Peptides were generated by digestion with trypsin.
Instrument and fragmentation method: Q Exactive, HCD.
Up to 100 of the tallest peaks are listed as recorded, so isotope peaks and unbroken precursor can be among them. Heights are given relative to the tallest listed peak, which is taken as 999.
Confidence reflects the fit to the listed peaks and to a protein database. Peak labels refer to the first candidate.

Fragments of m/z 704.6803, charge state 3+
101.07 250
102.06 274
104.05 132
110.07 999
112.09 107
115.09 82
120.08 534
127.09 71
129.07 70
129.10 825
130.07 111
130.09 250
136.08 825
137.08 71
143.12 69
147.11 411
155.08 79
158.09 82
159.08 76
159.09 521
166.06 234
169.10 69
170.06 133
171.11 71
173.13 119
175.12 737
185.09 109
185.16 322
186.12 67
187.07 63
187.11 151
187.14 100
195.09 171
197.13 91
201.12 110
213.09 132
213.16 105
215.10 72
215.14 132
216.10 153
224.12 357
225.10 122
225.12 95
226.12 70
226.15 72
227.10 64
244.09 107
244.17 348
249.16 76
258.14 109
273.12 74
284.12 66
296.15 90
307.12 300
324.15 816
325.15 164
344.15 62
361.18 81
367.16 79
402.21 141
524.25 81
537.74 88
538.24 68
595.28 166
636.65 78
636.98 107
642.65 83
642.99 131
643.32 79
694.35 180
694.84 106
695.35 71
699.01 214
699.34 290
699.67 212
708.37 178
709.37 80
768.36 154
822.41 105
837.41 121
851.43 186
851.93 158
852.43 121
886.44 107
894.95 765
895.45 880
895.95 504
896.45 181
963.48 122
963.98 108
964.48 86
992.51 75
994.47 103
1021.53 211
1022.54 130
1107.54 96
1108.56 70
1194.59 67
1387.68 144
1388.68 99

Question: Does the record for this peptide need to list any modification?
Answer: No reportable modification.

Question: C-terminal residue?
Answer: R, arginine.

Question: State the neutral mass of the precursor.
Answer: 2111.019 Da [(m/z − 1.00728) × 3].

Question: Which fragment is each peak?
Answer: y1 +R 175.12; y3 +AD 361.18; y4 +Y 524.25; y5 +A 595.28; y6 +L 708.37; y7 +E 837.41; y9 +AL 1021.53; y13 1387.68; y13^2 694.35; y16^2 +SAR 851.43; y17^2 +S 894.95; y18^2 +H 963.48; y18^3 642.65; b2 +WH 324.15; y1-NH3 158.09; y2-NH3 273.12; y3-NH3 344.15; y17-NH3^2 886.44; b10-NH3^2 537.74; a2 296.15; parent-NH3^3 699.01; int(PG-CO) 127.09; int(PG) 155.08; int(SA) 159.08; int(DA) 187.07; int(HS) 225.10; int(GDA) 244.09; int(PPGD) 367.16; int(SSAR) 402.21; imm(E) 102.06; imm(H) 110.07; imm(R-NH3) 112.09; imm(Y) 136.08; imm(W) 159.09; imm(Y)+i 137.08; b2+i 325.15; b10-NH3^2+i 538.24; y18^3+i 642.99; y18^3+2i 643.32; parent-NH3^3+i 699.34; parent-NH3^3+2i 699.67; y6+i 709.37; y16^2+i 851.93; y16^2+2i 852.43; y17^2+i 895.45; y17^2+2i 895.95; y17^2+3i 896.45; y18^2+i 963.98; y18^2+2i 964.48; y9+i 1022.54; y13+i 1388.68

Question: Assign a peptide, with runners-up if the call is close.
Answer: WHSSARPPGDALELAYADR
Probability: 99%